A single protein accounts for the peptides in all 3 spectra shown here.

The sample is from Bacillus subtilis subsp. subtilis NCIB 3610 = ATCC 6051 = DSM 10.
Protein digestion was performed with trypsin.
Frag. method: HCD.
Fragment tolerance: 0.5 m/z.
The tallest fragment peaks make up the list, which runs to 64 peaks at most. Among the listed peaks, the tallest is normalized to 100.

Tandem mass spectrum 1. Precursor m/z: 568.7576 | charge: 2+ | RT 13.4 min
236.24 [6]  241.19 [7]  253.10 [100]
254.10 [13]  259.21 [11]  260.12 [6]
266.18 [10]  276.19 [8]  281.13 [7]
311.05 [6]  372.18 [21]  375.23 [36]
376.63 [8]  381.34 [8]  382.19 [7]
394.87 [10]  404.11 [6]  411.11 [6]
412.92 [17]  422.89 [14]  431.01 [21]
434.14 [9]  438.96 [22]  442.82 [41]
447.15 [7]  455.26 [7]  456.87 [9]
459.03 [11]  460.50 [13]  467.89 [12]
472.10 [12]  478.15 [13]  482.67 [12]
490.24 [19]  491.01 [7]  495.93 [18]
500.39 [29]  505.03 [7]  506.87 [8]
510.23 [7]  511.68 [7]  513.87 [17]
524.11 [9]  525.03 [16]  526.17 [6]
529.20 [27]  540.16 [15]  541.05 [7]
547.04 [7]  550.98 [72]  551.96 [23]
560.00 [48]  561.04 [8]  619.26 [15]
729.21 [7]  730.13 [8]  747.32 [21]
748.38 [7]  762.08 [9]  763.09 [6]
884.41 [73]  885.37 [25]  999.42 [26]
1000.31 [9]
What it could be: {"HDHQEDVTR": "99%"}
Matched peaks:
253.10  b2
276.19  y2
372.18  b3-H2O
375.23  y3
442.82  y7++
490.24  y4
500.39  y8++
560.00  p-H2O++
619.26  y5
747.32  y6
748.38  y6 13C
884.41  y7
885.37  y7 13C
999.42  y8
1000.31  y8 13C

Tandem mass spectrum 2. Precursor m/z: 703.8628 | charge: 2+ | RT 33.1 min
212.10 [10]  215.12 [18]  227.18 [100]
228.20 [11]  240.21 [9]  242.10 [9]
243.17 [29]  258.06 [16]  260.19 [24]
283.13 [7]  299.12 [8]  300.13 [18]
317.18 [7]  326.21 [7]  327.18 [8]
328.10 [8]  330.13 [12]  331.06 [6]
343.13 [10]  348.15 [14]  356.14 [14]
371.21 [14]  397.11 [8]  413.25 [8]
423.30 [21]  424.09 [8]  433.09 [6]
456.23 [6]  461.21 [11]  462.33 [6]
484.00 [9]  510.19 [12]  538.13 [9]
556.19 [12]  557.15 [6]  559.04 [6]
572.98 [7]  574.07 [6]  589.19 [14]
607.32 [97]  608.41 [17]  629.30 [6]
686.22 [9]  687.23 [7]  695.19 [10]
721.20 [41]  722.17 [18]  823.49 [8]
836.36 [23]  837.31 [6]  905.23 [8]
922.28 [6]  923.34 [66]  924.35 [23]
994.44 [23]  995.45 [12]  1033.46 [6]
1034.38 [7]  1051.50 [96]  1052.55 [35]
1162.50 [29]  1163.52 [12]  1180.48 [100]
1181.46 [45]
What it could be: {"LLEGASDNPSYLK": "99%"}
Matched peaks:
227.18  b2
242.10  y2-H2O
243.17  y2-NH3
260.19  y2
356.14  b3
413.25  b4
423.30  y3
456.23  a5
510.19  y4
607.32  y5
608.41  y5 13C
686.22  b7
721.20  y6
722.17  y6 13C
836.36  y7
837.31  y7 13C
923.34  y8
924.35  y8 13C
994.44  y9
995.45  y9 13C
1033.46  y10-H2O
1034.38  y10-NH3
1051.50  y10
1052.55  y10 13C
1162.50  y11-H2O
1180.48  y11
1181.46  y11 13C

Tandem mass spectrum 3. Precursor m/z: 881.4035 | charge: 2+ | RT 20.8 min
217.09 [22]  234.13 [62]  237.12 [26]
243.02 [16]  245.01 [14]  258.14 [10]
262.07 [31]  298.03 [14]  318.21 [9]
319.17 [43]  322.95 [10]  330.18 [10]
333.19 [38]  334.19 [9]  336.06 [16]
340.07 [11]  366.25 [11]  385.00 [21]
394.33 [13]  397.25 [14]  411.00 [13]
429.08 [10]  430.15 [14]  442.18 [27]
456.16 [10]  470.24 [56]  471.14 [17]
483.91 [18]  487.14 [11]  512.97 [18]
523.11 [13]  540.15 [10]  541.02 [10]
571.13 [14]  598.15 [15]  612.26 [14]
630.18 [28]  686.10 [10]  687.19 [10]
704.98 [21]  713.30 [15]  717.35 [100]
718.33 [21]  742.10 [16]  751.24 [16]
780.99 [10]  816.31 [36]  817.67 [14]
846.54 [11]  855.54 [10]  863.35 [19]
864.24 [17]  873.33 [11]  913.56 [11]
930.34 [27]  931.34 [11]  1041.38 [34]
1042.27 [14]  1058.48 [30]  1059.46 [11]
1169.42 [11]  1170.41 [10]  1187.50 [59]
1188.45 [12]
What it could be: {"FNGQGAEQNVSC(+57.02)HVSK": "99%"}
Matched peaks:
217.09  y2-NH3
234.13  y2 or a2
245.01  b2-NH3
262.07  b2
319.17  b3
333.19  y3
429.08  b4-H2O
430.15  b4-NH3
470.24  y4
471.14  y4 13C
487.14  b5-NH3
612.26  y5-H2O
630.18  y5
687.19  b7-NH3
717.35  y6
718.33  y6 13C
816.31  y7
930.34  y8
931.34  y8 13C
1058.48  y9
1059.46  y9 13C
1187.50  y10
1188.45  y10 13C

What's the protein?
Uncharacterized protein YfjC (yfjC, O31556).

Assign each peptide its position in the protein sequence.
FNGQGAEQNVSCHVSK (89-104), LLEGASDNPSYLK (161-173), HDHQEDVTR (179-187).

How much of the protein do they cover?
The protein has 255 residues and they cover 38 of them (15%).